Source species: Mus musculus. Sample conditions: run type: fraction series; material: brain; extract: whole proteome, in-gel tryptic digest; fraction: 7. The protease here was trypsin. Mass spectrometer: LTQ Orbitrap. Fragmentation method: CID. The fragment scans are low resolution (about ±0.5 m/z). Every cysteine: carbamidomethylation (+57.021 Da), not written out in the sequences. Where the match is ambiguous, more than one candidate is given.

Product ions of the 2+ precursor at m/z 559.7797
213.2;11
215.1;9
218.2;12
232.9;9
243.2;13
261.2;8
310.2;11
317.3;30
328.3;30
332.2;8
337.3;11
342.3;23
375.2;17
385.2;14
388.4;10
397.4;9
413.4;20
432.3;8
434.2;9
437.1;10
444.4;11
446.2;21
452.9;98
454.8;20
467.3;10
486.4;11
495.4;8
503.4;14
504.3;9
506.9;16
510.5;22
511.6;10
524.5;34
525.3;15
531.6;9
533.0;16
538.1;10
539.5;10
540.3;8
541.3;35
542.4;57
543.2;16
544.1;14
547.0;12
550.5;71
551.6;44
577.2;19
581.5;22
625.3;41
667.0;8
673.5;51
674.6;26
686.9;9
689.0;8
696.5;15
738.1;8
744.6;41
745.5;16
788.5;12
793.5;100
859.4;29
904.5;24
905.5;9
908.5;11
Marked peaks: 375.2 y3 +PMK, 859.4 y9, 317.3 b3 +KMG, 744.6 b8, 261.2 y2-NH3, 243.2 b2-NH3, 550.5 precursor-H2O 2+
First choice: KMGGAMAPPMK (0.95)
Formula: C47H83N13O12S3
Monoisotopic mass: 1117.5446 Da
Explained intensity: 16%
Bonds covered: 3 of 10
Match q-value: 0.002
Protein: Chromodomain-helicase-DNA-binding protein 7 (Chd7, A2AJK6)
Protein positions: 2646-2656
Measured neutral mass: 1117.545 Da
Order not shown by the fragments: K1-M2, G4-P8, P9-K11